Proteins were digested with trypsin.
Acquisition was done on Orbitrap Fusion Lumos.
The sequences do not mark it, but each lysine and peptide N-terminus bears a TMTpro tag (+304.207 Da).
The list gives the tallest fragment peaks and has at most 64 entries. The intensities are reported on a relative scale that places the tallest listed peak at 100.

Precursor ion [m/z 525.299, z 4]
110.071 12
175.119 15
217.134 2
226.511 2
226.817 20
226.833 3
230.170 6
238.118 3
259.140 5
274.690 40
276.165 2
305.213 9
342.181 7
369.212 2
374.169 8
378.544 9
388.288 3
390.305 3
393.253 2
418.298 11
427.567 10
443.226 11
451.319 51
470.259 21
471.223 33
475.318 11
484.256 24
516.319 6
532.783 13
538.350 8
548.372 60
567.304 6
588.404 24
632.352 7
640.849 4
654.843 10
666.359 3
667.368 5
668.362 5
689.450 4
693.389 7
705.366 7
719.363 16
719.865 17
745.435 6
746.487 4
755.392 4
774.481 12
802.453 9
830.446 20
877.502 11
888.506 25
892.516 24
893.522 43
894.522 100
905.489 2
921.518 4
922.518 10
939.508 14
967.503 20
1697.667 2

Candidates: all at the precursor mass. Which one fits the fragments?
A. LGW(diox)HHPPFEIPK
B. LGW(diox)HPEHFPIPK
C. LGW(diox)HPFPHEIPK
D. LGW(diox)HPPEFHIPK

Choice A, LGW(diox)HHPPFEIPK. Totals of matched b and y ions: 12 for A, 8 for B, 9 for C and 8 for D.

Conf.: fairly high
Fragment ions:
y1 451.319
y2 548.372
y2++ 274.690
b1 418.298
b2 475.318
b3 693.389
b4 830.446
b5 967.503
b5++ 484.256
b6++ 532.783
b8++ 654.843
b9++ 719.363
a1 390.305
a4 802.453
a5 939.508
internal-PPF 342.181
internal-PFE 374.169
internal-PPFE 471.223
H immonium 110.071
whole tag 305.213
b9++ M+1 719.865